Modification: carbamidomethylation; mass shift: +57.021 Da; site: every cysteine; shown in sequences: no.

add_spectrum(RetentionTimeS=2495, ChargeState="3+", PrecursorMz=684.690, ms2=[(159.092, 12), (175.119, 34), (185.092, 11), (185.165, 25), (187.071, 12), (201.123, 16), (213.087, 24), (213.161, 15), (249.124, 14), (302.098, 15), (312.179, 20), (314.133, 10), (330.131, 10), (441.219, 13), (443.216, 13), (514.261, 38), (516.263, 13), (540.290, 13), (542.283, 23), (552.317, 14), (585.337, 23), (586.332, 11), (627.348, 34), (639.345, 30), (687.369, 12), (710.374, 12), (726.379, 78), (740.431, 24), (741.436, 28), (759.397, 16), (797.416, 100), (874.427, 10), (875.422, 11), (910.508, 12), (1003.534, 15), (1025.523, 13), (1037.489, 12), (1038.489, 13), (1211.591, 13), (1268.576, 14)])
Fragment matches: 797.416 = y(7); 726.379 = y(6); 175.119 = y(1); 639.345 = y(5); 185.165 = a(2); 542.283 = b(5); 201.123 = internal IS; 302.098 = internal GED; 213.161 = b(2); 552.317 = y(4); 1025.523 = y(9); 443.216 = internal LEEA; 1211.591 = y(11); 910.508 = y(8); 187.071 = internal GE; 330.131 = internal EEA
Matches:
#1 VLEEAISVGEDIASSTYLR | 99%
Theoretical neutral mass: 2051.0423 Da
Backbone bonds with an ion: 10 of 18
Measured neutral mass: 2051.048 Da
Residues whose order the peaks leave open: V1-L2, E3-A5, I6-V8, G9-E10, T16-L18

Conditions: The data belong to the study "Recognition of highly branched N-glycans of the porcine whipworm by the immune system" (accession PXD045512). organism=Trichuris suis. Digestion protease: trypsin. Source instrument: Q Exactive.